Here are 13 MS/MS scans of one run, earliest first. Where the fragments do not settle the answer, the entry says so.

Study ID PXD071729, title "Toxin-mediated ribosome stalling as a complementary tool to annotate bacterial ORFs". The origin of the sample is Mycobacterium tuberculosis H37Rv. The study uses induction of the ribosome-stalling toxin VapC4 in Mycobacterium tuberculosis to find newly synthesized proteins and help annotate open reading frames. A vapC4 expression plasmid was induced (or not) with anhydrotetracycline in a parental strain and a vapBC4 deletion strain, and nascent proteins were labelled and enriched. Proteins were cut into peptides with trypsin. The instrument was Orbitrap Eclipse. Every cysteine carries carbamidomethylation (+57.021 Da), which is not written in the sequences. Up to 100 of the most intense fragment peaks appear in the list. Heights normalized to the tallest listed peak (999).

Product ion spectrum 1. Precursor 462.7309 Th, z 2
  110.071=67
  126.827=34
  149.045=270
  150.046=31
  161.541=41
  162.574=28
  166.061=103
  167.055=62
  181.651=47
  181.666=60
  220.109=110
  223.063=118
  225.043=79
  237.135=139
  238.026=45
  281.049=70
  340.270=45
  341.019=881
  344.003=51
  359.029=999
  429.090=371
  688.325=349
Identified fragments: 688.33 y6, 237.14 b2 +VH, 110.07 H immonium
Sequence: VHPETGER (0.60)
Precursor neutral mass: 923.447 Da

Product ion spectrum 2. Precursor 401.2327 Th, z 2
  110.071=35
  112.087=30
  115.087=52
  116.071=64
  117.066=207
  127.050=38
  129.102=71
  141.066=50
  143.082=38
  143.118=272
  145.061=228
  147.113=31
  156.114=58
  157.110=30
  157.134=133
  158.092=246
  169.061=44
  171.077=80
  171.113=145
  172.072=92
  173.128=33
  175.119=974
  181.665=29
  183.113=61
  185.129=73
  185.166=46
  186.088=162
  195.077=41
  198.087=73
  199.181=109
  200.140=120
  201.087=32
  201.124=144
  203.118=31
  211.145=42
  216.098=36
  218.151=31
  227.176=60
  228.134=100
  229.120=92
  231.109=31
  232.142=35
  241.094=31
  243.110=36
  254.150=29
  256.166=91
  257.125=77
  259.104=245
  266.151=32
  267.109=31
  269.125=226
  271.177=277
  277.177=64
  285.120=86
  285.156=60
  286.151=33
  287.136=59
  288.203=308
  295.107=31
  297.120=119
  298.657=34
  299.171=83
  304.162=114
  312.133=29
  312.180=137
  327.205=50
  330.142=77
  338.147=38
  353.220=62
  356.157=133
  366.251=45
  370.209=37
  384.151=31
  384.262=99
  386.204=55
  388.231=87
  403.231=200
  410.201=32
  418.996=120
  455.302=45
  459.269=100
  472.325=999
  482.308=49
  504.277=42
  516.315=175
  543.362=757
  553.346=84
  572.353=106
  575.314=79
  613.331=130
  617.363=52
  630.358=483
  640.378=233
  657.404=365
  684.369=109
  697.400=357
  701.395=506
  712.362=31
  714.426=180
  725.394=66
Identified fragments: 175.12 y1 +R, 288.20 y2 +L, 472.33 y4 +AL, 543.36 y5 +A, 657.40 y6 +N, 714.43 y7 +G, 145.06 b2 +SG, 259.10 b3 +N, 330.14 b4 +A, 157.11 y1-H2O, 158.09 y1-NH3, 271.18 y2-NH3, 384.26 y3-NH3, 455.30 y4-NH3, 640.38 y6-NH3, 697.40 y7-NH3, 127.05 b2-H2O, 241.09 b3-H2O, 312.13 b4-H2O, 384.15 b5-NH3, 117.07 a2, 231.11 a3, 115.09 int. AA-CO, 143.08 int. AA, 157.13 int. AL-CO, 172.07 int. GN, 185.13 int. AL, 186.09 int. NA, 199.18 int. LL-CO, 227.18 int. LL, 243.11 int. GNA, 256.17 int. AAL, 257.13 int. NAA, 370.21 int. NAAL, 112.09 R-NH3 immonium
Sequence: SGNAALLR (0.99)
Precursor error: +0.5 ppm; Backbone bonds with an ion: 6 of 7; Protein: Gamma-glutamyl phosphate reductase (proA, P9WHV1); Taxon: Mycobacterium tuberculosis; Precursor neutral mass: 800.451 Da
Probable co-eluting peptide: VANLVER (2+, m/z 400.73): 171.11 b2, 285.16 b3, 304.16 y2, 403.23 y3, 516.32 y4, 630.36 y5, 701.40 y6

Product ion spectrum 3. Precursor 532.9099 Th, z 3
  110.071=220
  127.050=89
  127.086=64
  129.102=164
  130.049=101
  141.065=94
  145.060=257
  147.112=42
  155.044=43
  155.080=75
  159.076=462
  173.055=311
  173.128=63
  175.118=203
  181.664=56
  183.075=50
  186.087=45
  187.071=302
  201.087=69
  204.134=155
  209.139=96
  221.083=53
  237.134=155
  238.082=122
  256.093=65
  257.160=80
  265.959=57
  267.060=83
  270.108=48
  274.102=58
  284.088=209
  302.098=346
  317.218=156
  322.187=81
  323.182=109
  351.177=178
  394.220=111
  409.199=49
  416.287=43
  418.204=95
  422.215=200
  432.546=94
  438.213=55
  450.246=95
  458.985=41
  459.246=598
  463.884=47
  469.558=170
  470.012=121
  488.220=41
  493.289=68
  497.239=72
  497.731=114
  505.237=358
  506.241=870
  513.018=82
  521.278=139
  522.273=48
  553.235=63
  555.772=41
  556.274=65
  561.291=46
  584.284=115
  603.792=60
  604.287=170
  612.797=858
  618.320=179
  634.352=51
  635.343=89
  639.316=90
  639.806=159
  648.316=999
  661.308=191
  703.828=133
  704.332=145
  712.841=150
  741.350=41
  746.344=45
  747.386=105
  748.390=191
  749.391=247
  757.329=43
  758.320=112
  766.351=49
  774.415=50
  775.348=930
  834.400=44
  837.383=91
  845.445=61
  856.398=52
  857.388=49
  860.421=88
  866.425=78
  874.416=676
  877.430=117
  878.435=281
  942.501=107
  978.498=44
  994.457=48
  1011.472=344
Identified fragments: 175.12 y1 +R, 322.19 y2 +F, 459.25 y3 +H, 661.31 y5 +SD, 775.35 y6 +N, 874.42 y7 +V, 1011.47 y8 +H, 506.24 y8²⁺, 555.77 y9²⁺ +V, 584.28 y10²⁺ +G, 612.80 y11²⁺ +G, 648.32 y12²⁺ +A, 432.55 y12³⁺, 712.84 y13²⁺ +E, 741.35 y14²⁺ +G, 173.06 b2 +DG, 302.10 b3 +E, 757.33 y6-H2O, 758.32 y6-NH3, 856.40 y7-H2O, 857.39 y7-NH3, 994.46 y8-NH3, 497.24 y8-H2O²⁺, 497.73 y8-NH3²⁺, 603.79 y11-H2O²⁺, 604.29 y11-NH3²⁺, 639.32 y12-H2O²⁺, 639.81 y12-NH3²⁺, 703.83 y13-H2O²⁺, 155.04 b2-H2O, 284.09 b3-H2O, 145.06 a2, 274.10 a3, 159.08 int. GE-CO, 183.08 int. EA-H2O, 186.09 int. AGG, 187.07 int. GE, 201.09 int. EA, 209.14 int. VH-CO, 237.13 int. VH, 351.18 int. HVN, 438.21 int. HVNS, 450.25 int. VHVN, 110.07 H immonium, 704.33 y13-H2O²⁺+i
Sequence: DGEAGGVHVNSDHFR (0.99)
Precursor error: +0.1 ppm; Backbone bonds with an ion: 13 of 14; Protein: Conserved protein (Rv1117, O06569); Taxon: Mycobacterium tuberculosis; Precursor neutral mass: 1595.708 Da

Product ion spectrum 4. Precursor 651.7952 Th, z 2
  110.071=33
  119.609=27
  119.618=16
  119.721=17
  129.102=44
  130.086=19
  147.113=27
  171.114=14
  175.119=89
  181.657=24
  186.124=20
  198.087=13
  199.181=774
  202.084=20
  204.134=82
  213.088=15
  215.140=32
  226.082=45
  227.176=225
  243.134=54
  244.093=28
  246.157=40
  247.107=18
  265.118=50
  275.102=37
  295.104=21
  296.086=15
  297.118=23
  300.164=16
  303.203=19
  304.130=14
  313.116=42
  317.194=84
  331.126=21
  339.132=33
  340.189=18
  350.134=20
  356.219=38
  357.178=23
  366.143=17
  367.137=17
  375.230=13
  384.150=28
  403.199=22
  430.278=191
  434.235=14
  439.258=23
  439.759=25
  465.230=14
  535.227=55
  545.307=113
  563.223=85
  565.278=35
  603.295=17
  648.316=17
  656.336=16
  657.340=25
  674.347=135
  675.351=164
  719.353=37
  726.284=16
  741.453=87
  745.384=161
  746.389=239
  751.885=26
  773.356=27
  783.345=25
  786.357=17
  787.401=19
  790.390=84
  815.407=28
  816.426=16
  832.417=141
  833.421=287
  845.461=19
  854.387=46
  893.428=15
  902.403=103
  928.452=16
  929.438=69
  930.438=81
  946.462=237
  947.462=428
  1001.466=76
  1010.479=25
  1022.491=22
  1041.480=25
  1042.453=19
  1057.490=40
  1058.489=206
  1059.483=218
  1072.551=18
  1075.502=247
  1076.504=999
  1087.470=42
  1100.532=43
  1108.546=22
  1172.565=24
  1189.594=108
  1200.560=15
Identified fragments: 175.12 y1 +R, 246.16 y2 +A, 434.24 y4 +TS, 565.28 y5 +M, 783.35 y7 +AM(ox), 854.39 y8 +A, 1010.48 y10 +GV, 350.13 b3 +EYG, 648.32 y6-CH4SO, 719.35 y7-CH4SO, 790.39 y8-CH4SO, 275.10 b2-H2O, 265.12 a2
Sequence: EYGVAAM(ox)MTSAR (0.85)
Precursor error: +1.1 ppm; Backbone bonds with an ion: 8 of 11; Protein: Acyl-CoA dehydrogenase FadE12 (fadE12, P9WQG3); Taxon: Mycobacterium tuberculosis; Precursor neutral mass: 1301.576 Da
Probable co-eluting peptide: IIENSAEDLAAR (2+, m/z 651.34): 227.18 b2, 317.19 y3, 356.22 b3, 430.28 y4, 545.31 y5, 674.35 y6, 745.38 y7, 832.42 y8, 946.46 y9, 1075.50 y10

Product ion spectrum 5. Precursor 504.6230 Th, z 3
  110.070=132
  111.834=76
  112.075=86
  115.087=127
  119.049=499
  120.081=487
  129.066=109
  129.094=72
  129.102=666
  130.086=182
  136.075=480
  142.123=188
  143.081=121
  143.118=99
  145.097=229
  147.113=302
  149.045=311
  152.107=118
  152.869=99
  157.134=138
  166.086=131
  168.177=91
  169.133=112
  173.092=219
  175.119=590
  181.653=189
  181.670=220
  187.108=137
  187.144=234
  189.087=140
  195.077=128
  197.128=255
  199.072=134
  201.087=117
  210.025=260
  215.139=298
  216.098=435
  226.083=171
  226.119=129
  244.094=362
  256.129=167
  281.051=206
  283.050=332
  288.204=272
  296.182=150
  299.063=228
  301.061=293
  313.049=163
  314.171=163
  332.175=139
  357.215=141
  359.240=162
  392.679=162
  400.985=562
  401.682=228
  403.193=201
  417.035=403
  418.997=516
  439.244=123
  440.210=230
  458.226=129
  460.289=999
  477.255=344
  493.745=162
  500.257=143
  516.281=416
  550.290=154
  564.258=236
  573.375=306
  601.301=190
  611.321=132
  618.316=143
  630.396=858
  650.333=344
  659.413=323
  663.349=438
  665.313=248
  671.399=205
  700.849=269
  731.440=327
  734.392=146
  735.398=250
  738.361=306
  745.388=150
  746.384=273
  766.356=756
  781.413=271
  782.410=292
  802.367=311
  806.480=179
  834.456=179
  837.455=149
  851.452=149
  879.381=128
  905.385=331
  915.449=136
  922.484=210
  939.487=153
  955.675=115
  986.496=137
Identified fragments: 175.12 y1 +R, 288.20 y2 +I, 359.24 y3 +A, 460.29 y4 +T, 573.38 y5 +L, 630.40 y6 +G, 731.44 y7 +T, 143.08 b2 +AA, 781.41 b9, 939.49 b11 +TG, 357.22 y7-H2O²⁺, 115.09 a2
Sequence: AAAKPVGADTGLTAIR (0.99)
Precursor error: +0.3 ppm; Backbone bonds with an ion: 8 of 15; Protein: Probable phosphomannomutase PmmA (PMM) (Phosphomannose mutase) (pmmA, O86374); Taxon: Mycobacterium tuberculosis; Precursor neutral mass: 1510.847 Da

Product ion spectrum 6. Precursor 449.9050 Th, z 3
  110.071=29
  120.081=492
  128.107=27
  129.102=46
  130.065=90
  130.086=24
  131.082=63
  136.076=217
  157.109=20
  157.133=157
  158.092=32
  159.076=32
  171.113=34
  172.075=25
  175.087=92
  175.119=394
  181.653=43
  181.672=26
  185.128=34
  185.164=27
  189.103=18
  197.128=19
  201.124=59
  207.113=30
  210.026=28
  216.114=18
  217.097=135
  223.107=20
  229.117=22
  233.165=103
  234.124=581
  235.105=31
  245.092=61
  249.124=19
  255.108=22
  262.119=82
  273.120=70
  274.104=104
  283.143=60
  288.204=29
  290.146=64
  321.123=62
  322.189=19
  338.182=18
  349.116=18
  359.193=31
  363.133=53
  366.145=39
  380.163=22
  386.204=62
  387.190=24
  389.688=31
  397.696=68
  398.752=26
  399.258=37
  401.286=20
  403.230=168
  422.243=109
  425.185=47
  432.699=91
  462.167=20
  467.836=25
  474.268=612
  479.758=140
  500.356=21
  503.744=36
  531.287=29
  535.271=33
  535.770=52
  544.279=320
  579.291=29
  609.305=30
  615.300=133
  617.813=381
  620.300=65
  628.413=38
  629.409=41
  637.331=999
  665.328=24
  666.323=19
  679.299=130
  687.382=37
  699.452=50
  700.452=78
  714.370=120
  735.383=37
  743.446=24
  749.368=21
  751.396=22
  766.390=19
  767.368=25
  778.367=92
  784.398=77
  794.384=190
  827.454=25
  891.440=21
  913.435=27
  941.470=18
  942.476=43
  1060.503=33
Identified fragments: 175.12 y1 +R, 290.15 y2 +D, 403.23 y3 +L, 531.29 y4 +Q, 687.38 y6 +GV, 422.24 y7²⁺ +R, 479.76 y8²⁺ +D, 544.28 y9²⁺ +E, 617.81 y10²⁺ +F, 157.11 y1-H2O, 158.09 y1-NH3, 273.12 y2-NH3, 386.20 y3-NH3, 535.27 y9-H2O²⁺, 535.77 y9-NH3²⁺, 609.31 y10-NH3²⁺, 233.17 a2, 120.08 F immonium
Sequence: LFEDRGVQLDR (0.99)
Precursor error: -0.8 ppm; Backbone bonds with an ion: 9 of 10; Protein: Inositol-3-phosphate synthase (ino1, P9WKI1); Taxon: Mycobacterium tuberculosis; Precursor neutral mass: 1346.693 Da
Probable co-eluting peptide: TPAQVLLR (2+, m/z 449.28): 288.20 y2, 401.29 y3, 500.36 y4, 628.41 y5, 699.45 y6

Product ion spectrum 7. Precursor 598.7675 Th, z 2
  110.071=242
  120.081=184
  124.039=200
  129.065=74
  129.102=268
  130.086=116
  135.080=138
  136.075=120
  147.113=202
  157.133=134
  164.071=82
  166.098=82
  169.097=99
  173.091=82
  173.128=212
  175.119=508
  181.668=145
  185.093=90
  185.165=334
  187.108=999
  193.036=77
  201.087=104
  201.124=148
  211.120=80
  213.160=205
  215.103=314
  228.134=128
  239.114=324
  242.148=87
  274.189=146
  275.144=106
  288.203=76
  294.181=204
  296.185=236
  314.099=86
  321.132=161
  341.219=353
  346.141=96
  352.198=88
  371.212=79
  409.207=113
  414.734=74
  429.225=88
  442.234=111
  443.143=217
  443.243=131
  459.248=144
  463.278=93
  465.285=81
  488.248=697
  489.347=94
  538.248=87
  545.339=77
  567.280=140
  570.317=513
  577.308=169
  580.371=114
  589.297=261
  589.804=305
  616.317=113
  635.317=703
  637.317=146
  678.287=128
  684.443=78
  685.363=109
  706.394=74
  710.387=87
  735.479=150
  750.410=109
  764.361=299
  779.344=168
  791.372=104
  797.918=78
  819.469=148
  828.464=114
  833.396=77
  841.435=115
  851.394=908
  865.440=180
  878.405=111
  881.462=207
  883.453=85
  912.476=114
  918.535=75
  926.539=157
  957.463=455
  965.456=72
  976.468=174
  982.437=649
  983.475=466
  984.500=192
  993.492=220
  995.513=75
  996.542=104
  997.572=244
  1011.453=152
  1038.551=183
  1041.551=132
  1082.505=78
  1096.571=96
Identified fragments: 175.12 y1 +R, 488.25 y4 +PTD, 635.32 y5 +F, 764.36 y6 +E, 851.39 y7 +S, 982.44 y8 +M, 215.10 b2 +DV, 346.14 b3 +M, 187.11 a2, 120.08 F immonium
Sequence: DVMSEFPTDR (0.99)
Precursor error: +2.1 ppm; Backbone bonds with an ion: 6 of 9; Protein: Mycoketide-CoA synthase (pks12, I6XD69); Taxon: Mycobacterium tuberculosis; Precursor neutral mass: 1195.520 Da
Probable co-eluting peptide: GM(ox)QDLVEDFK (2+, m/z 599.28): 147.11 y1, 294.18 y2, 409.21 y3, 637.32 y5, 750.41 y6, 993.49 y8

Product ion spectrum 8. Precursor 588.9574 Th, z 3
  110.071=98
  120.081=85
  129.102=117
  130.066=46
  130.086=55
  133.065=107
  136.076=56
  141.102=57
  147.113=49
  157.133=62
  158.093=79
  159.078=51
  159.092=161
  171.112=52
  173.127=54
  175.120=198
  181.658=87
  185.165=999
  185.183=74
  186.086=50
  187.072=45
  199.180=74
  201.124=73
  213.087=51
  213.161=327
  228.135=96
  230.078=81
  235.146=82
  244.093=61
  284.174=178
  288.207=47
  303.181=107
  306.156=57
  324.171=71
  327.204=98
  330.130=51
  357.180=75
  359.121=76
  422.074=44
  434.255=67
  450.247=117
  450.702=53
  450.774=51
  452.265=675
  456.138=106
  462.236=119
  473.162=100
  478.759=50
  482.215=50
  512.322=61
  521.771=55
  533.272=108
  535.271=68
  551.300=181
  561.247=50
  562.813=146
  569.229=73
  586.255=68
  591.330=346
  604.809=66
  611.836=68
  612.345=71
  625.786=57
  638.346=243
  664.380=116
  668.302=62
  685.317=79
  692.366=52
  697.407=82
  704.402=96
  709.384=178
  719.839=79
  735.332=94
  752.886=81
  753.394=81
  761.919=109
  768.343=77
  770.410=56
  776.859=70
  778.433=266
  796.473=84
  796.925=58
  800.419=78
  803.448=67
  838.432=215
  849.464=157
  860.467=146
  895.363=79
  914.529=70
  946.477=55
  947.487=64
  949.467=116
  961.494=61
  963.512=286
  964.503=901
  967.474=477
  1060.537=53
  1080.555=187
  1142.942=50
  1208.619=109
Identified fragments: 147.11 y1 +K, 284.17 y2 +H, 452.27 y4 +PA, 638.35 y5 +W, 709.38 y6 +A, 838.43 y7 +E, 967.47 y8 +E, 1080.56 y9 +I, 1208.62 y11 +GA, 604.81 y11²⁺, 719.84 y13²⁺ +DD, 776.86 y14²⁺ +N, 213.16 b2 +VL, 327.20 b3 +N, 685.32 b7, 129.10 y1-H2O, 130.09 y1-NH3, 434.26 y4-H2O, 692.37 y6-NH3, 949.47 y8-H2O, 768.34 y14-NH3²⁺, 668.30 b7-NH3, 185.17 a2, 244.09 int. DGA, 306.16 int. PAH, 330.13 int. EEA, 357.18 int. DGAI, 359.12 int. DDGA, 110.07 H immonium, 159.09 W immonium
Sequence: VLNDDGAIEEAWPAHK (0.99)
Precursor error: +1.4 ppm; Backbone bonds with an ion: 11 of 15; Protein: Probable enoyl-CoA hydratase EchA6 (echA6, P9WNP1); Taxon: Mycobacterium tuberculosis; Precursor neutral mass: 1763.850 Da

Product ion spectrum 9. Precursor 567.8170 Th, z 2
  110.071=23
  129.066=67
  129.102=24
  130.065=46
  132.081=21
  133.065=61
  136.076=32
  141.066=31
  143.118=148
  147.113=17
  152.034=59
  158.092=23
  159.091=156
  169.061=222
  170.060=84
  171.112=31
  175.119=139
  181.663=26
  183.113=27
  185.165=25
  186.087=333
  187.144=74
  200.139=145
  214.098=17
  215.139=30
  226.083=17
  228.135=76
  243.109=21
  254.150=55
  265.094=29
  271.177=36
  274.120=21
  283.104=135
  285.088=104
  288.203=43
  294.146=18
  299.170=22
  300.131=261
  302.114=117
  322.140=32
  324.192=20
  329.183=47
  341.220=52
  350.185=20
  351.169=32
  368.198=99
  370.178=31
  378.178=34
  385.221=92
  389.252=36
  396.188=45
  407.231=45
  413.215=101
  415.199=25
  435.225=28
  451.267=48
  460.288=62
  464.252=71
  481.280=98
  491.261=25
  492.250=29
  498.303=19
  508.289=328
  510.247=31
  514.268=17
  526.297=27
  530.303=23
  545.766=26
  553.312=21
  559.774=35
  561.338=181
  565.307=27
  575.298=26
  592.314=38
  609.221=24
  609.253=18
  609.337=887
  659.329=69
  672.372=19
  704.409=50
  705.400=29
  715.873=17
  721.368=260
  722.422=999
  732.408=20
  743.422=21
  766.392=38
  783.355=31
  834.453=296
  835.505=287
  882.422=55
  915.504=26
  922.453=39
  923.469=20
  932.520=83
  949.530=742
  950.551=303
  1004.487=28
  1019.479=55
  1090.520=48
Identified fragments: 175.12 y1 +R, 288.20 y2 +I, 451.27 y3 +Y, 508.29 y4 +G, 609.34 y5 +T, 722.42 y6 +L, 835.51 y7 +L, 186.09 b2 +GQ, 300.13 b3 +N, 413.22 b4 +L, 526.30 b5 +L, 271.18 y2-NH3, 491.26 y4-NH3, 592.31 y5-NH3, 704.41 y6-H2O, 705.40 y6-NH3, 932.52 y8-NH3, 530.30 y9-H2O²⁺, 169.06 b2-NH3, 283.10 b3-NH3, 396.19 b4-NH3, 158.09 a2, 385.22 a4, 498.30 a5, 187.14 int. LT-CO, 200.14 int. NL-CO, 215.14 int. LT, 228.14 int. NL, 243.11 int. QN, 322.14 int. TGY, 341.22 int. NLL, 435.23 int. LTGY, 136.08 Y immonium
Sequence: GQNLLTGYIR (0.99)
Precursor error: +0.1 ppm; Backbone bonds with an ion: 8 of 9; Protein: Ribose-phosphate pyrophosphokinase (prs, P9WKE3); Taxon: Mycobacterium tuberculosis; Precursor neutral mass: 1133.619 Da
Probable co-eluting peptide: WDLCTATLR (2+, m/z 568.28): 302.11 b2, 389.25 y3, 415.20 b3, 460.29 y4, 561.34 y5, 721.37 y6, 834.45 y7

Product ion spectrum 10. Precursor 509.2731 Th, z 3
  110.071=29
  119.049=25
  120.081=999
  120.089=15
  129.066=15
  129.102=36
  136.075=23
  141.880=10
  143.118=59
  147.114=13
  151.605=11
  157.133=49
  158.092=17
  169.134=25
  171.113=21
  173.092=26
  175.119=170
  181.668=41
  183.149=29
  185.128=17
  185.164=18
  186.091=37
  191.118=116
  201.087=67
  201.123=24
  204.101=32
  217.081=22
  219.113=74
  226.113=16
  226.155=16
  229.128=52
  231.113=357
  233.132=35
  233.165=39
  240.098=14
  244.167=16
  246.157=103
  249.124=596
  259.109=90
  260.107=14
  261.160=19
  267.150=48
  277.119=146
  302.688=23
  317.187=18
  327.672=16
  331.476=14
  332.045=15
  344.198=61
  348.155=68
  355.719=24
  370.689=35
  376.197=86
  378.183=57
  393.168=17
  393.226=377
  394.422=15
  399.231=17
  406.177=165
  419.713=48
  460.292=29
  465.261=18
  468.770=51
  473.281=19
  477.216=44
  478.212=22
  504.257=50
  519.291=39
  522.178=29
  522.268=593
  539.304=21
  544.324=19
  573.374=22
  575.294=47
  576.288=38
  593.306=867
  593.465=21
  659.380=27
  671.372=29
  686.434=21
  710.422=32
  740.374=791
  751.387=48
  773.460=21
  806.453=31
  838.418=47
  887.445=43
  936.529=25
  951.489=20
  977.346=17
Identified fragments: 175.12 y1 +R, 460.29 y4 +ATL, 573.37 y5 +L, 710.42 y6 +H, 355.72 y6²⁺, 936.53 y8 +PE, 468.77 y8²⁺, 519.29 y9²⁺ +T, 158.09 y1-NH3, 233.13 a2, 110.07 H immonium
Sequence: M(ox)LLDTPEHLATLR (0.90)
Precursor error: +0.3 ppm; Backbone bonds with an ion: 6 of 12; Protein: Putative cytochrome P450 140 (cyp140, P9WPL9); Taxon: Mycobacterium tuberculosis; Precursor neutral mass: 1524.797 Da
Probable co-eluting peptide: EFFAEFAR (2+, m/z 508.75): 246.16 y2, 277.12 b2, 393.23 y3, 522.27 y4, 593.31 y5, 740.37 y6, 887.45 y7

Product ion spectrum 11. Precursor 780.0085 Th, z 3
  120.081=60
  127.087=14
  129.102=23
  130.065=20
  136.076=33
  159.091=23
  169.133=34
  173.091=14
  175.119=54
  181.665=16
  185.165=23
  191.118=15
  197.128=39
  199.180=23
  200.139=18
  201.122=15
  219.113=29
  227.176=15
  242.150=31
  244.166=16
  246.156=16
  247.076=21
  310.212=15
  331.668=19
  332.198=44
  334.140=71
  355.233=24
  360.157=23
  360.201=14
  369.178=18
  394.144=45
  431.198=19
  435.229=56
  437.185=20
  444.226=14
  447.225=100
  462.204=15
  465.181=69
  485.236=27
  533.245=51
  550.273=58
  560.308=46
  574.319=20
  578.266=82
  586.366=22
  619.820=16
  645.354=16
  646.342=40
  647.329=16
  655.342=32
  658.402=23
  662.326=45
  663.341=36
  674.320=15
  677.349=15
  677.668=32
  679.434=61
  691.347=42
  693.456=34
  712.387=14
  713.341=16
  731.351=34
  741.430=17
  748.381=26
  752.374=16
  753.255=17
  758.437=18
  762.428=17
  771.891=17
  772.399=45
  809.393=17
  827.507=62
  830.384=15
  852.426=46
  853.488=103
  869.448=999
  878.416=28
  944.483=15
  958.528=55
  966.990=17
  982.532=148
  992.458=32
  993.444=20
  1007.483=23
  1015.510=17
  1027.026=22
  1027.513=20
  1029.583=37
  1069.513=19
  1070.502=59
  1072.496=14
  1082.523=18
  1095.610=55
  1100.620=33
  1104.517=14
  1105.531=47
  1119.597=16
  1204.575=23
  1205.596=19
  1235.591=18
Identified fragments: 175.12 y1 +R, 662.33 y6, 331.67 y6²⁺, 878.42 y8 +DT, 993.44 y9 +D, 431.20 y8-NH3²⁺, 120.08 F immonium, 159.09 W immonium
Sequence: ETDEAGNLISEWDDTPEGFGR (0.60)
Precursor neutral mass: 2337.004 Da
Probable co-eluting peptide: MDFALLPPEVNSAR (2+, m/z 780.40): 246.16 y2, 247.08 b2, 394.14 b3, 465.18 b4, 578.27 b5, 691.35 b6, 772.40 y7, 869.45 y8, 982.53 y9

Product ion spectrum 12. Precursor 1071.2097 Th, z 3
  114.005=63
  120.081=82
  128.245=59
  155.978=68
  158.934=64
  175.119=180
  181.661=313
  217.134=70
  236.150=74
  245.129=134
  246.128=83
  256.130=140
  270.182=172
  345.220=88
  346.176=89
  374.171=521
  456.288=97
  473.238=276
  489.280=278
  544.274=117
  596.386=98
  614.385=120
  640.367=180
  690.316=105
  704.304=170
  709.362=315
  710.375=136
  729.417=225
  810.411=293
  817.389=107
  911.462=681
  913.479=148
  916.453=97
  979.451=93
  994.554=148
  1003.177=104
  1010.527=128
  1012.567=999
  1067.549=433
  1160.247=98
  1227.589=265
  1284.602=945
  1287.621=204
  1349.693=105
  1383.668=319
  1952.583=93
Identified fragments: 175.12 y1 +R, 345.22 y3 +AV, 489.28 y5 +GS, 709.36 y7 +GY, 810.41 y8 +T, 911.46 y9 +T, 1010.53 y10 +V, 1067.55 y11 +G, 1227.59 y12 +C, 1284.60 y13 +G, 1383.67 y14 +V, 614.39 b6, 729.42 b7 +D, 1012.57 b10 +PSV, 346.18 y7-H2O²⁺, 256.13 b3-H2O, 994.55 b10-H2O, 217.13 int. PF-CO, 245.13 int. PF, 270.18 int. LVG, 374.17 int. PFE, 473.24 int. VPFE, 544.27 int. PFEVA, 704.30 int. PFEVAC, 120.08 F immonium
Sequence: SSVVKIDPSVPFEVACLVGCGVTTGYGSAVR (0.90)
Precursor error: +0.6 ppm; Backbone bonds with an ion: 14 of 30; Protein: Alcohol dehydrogenase B (adhB, P9WQC7); Taxon: Mycobacterium tuberculosis; Precursor neutral mass: 3210.607 Da

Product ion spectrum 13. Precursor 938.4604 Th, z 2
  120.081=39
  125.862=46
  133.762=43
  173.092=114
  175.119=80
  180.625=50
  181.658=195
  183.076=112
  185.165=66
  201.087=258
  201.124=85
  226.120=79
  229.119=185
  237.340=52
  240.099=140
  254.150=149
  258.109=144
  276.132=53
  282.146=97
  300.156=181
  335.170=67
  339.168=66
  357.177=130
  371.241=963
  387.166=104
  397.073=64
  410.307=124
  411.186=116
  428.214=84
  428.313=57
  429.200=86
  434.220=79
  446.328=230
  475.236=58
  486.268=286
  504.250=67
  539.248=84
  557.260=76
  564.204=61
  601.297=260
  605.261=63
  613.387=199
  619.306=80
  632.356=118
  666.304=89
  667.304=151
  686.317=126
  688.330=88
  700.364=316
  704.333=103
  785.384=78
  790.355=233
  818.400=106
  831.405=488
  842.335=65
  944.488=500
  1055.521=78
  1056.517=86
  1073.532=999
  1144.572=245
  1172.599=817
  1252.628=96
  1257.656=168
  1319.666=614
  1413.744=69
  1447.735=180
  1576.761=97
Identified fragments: 175.12 y1 +R, 371.24 y3 +PV, 486.27 y4 +D, 601.30 y5 +D, 700.36 y6 +V, 831.41 y7 +M, 944.49 y8 +L, 1073.53 y9 +E, 1172.60 y10 +V, 1319.67 y11 +F, 1447.74 y12 +Q, 1576.76 y13 +E, 201.09 b2 +EA, 300.16 b3 +V, 429.20 b4 +E, 557.26 b5 +Q, 704.33 b6 +F, 1055.52 y9-H2O, 183.08 b2-H2O, 282.15 b3-H2O, 411.19 b4-H2O, 539.25 b5-H2O, 686.32 b6-H2O, 785.38 b7-H2O, 173.09 a2, 201.12 int. VE-CO, 229.12 int. VE, 240.10 int. EQ-H2O, 258.11 int. EQ, 339.17 int. VEQ-H2O, 357.18 int. VEQ, 428.21 int. AVEQ, 504.25 int. VEQF, 120.08 F immonium, 1056.52 y9-H2O+i
Sequence: EAVEQFVELMVDDPVR (0.99)
Precursor error: -1.2 ppm; Backbone bonds with an ion: 13 of 15; Protein: Conserved protein (Rv0825c, O53836); Taxon: Mycobacterium tuberculosis; Precursor neutral mass: 1874.906 Da